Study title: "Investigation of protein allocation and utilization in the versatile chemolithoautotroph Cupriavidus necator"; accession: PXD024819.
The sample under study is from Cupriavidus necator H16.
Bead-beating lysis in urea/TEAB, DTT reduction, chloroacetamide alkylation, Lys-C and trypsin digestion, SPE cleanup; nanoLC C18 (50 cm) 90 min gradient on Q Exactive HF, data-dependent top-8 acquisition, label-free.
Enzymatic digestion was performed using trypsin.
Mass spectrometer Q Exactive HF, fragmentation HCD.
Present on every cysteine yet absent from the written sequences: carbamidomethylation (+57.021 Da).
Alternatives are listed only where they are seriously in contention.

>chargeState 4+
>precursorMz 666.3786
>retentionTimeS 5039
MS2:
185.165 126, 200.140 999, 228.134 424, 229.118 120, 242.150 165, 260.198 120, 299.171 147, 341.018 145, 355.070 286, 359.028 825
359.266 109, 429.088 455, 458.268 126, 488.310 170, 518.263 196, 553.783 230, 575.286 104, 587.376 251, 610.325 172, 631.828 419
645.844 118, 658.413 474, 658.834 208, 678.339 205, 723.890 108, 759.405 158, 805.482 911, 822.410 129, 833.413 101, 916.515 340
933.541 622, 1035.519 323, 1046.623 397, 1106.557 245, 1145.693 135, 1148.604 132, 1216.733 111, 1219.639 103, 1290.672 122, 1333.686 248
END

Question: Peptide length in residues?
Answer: 25 residues.

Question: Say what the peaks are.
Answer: 260.20 y2+, 359.27 y3+, 488.31 y4+, 587.38 y5+, 658.41 y6+, 805.48 y7+, 933.54 y8+, 1046.62 y9+, 1145.69 y10+, 1216.73 y11+, 228.13 b2+, 299.17 b3+, 1035.52 b10+, 518.26 b10++, 1148.60 b11+, 631.83 b12++, 1333.69 b13+, 723.89 b14++, 759.41 b15++, 916.52 y8-NH3+, 458.27 y8-H2O++, 658.83 b13-NH3++, 200.14 a2+, 229.12 internal DL, 242.15 internal IQ

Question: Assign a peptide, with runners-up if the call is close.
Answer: NIANVIAHSDLNALAVIQFAVEVLK - confident, 99%

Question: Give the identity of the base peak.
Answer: m/z: 200.140 | Ion: a2+ | Description: the first 2 residues (NI), charge 1+, minus CO

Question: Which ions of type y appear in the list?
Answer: y2, y3, y4, y5, y6, y7, y8, y9, y10 and y11.

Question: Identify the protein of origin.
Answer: Carbonic anhydrase 2 (can, Q0KFA0), residues 66 to 90.